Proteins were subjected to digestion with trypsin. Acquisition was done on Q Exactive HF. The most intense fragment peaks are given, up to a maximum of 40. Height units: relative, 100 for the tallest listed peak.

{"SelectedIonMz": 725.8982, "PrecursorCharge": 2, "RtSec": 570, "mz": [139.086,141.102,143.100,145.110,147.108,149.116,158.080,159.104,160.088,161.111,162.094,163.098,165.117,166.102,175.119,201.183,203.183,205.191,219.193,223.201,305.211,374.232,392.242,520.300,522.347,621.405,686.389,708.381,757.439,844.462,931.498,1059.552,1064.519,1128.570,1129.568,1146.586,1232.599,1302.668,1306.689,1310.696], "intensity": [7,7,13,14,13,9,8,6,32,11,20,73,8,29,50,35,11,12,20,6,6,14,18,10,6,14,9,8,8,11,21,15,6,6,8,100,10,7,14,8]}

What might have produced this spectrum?
(itraq8)-SQSSAGNQVIR
Estimated confidence: 99%

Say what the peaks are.
175.12 y1+ | 305.21 tag ion | 392.24 b1+ | 520.30 b2+ | 686.39 y6+ | 757.44 y7+ | 844.46 y8+ | 931.50 y9+ | 1059.55 y10+ | 1064.52 b8+ | 1146.59 b9-NH3+

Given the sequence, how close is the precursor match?
Error -1.7 ppm vs. calculated m/z 725.8994.

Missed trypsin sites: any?
No site was missed.